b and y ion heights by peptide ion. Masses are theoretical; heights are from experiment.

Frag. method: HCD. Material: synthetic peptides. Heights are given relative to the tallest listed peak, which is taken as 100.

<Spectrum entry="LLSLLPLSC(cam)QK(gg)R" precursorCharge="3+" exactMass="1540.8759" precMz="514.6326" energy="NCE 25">
<Mz>175.119 227.175 314.207 353.177 396.693 417.257 427.292 453.235 501.761 540.376 545.315 558.303 614.845 637.428 658.361 705.346 714.903 792.378 905.462 1002.515 1115.599</Mz>
<relInt>2.0 26.0 14.0 2.0 4.0 2.0 4.0 1.0 100.0 3.0 3.0 30.0 5.0 2.0 76.0 6.0 12.0 13.0 3.0 37.0 1.0</relInt>
<ann>"y1" "b2" "b3" "y4++" "y5++" "y2" "b4" "y6++" "y7++" "b5" "y3" "y8++" "y9++" "b6" "y10++" "y4" "y11++" "y5" "y6" "y7" "y8"</ann>
</Spectrum>

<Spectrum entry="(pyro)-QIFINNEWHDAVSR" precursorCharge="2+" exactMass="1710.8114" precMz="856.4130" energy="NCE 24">
<Mz>175.119 262.151 361.219 372.192 432.257 485.276 500.236 547.283 557.257 599.319 614.279 670.821 676.307 684.342 713.362 744.355 842.404 870.422 999.464 1028.484 1113.507 1165.542 1227.550 1280.569 1340.634 1351.607 1450.675 1537.707</Mz>
<relInt>22.0 60.0 22.0 48.0 63.0 36.0 3.0 67.0 20.0 10.0 90.0 66.0 5.0 100.0 24.0 79.0 71.0 90.0 32.0 8.0 45.0 17.0 71.0 27.0 6.0 12.0 23.0 5.0</relInt>
<ann>"y1" "y2" "y3" "b3" "y4" "b4" "y8++" "y5" "y9++" "b5" "y10++" "y11++" "b11++" "y6" "b6" "y12++" "b7" "y7" "y8" "b8" "y9" "b9" "y10" "b10" "y11" "b11" "b12" "b13"</ann>
</Spectrum>

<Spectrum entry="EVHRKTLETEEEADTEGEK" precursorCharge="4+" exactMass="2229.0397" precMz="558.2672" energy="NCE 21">
<Mz>147.113 282.137 333.177 339.651 375.169 408.551 451.565 462.219 494.579 518.258 547.801 556.601 563.267 590.283 612.323 676.844 678.294 741.365 749.331 776.884 834.397 878.374</Mz>
<relInt>7.0 3.0 13.0 11.0 19.0 7.0 17.0 12.0 37.0 13.0 6.0 20.0 31.0 4.0 30.0 52.0 60.0 100.0 39.0 19.0 11.0 10.0</relInt>
<ann>"y1" "y5++" "y3" "y6++" "y7++" "b10+++" "b11+++" "y4" "b12+++" "b13+++" "b9++" "b14+++" "y5" "b15+++" "b10++" "b11++" "y6" "b12++" "y7" "b13++" "b14++" "y8"</ann>
</Spectrum>

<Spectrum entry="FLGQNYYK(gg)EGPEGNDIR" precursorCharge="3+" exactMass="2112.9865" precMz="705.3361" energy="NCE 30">
<Mz>175.119 261.160 288.203 318.181 400.698 403.230 429.209 446.240 517.273 574.294 614.799 696.331 703.337 706.336 723.346 777.863 800.390 834.884 857.411 886.409 927.424 986.454 1228.592 1391.655</Mz>
<relInt>13.0 29.0 70.0 4.0 20.0 5.0 14.0 3.0 6.0 37.0 15.0 13.0 18.0 8.0 4.0 11.0 55.0 7.0 100.0 3.0 16.0 58.0 20.0 11.0</relInt>
<ann>"y1" "b2" "y2" "b3" "y7++" "y3" "y8++" "b4" "y4" "y5" "y10++" "y11++" "y6" "b11++" "b6" "y12++" "y7" "y13++" "y8" "b7" "y15++" "y9" "y10" "y11"</ann>
</Spectrum>

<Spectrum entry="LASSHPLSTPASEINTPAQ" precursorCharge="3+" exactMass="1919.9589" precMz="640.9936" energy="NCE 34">
<Mz>147.076 185.128 218.114 272.160 297.156 315.166 397.214 416.214 496.251 530.257 531.783 575.299 593.304 639.820 643.341 706.388 793.420 894.468 1062.558 1149.590 1278.632 1391.717</Mz>
<relInt>100.0 11.0 30.0 2.0 6.0 88.0 2.0 11.0 25.0 2.0 4.0 4.0 6.0 4.0 1.0 13.0 9.0 26.0 10.0 4.0 19.0 4.0</relInt>
<ann>"y1" "b2" "y2" "b3" "b6++" "y3" "b8++" "y4" "b5" "y5" "b11++" "b12++" "b6" "b13++" "y6" "b7" "b8" "b9" "b11" "b12" "b13" "b14"</ann>
</Spectrum>

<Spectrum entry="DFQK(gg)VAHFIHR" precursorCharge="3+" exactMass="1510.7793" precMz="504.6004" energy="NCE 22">
<Mz>175.119 263.103 312.178 355.198 390.717 391.161 425.262 440.251 470.735 544.270 561.320 572.330 625.349 633.299 669.341 698.883 709.389 732.367 780.426 803.405</Mz>
<relInt>4.0 19.0 3.0 7.0 11.0 9.0 6.0 20.0 5.0 2.0 82.0 11.0 100.0 4.0 3.0 4.0 3.0 3.0 2.0 2.0</relInt>
<ann>"y1" "b2" "y2" "y5++" "y6++" "b3" "y3" "y7++" "b7++" "b8++" "y8++" "y4" "y9++" "b4" "b10++" "y10++" "y5" "b5" "y6" "b6"</ann>
</Spectrum>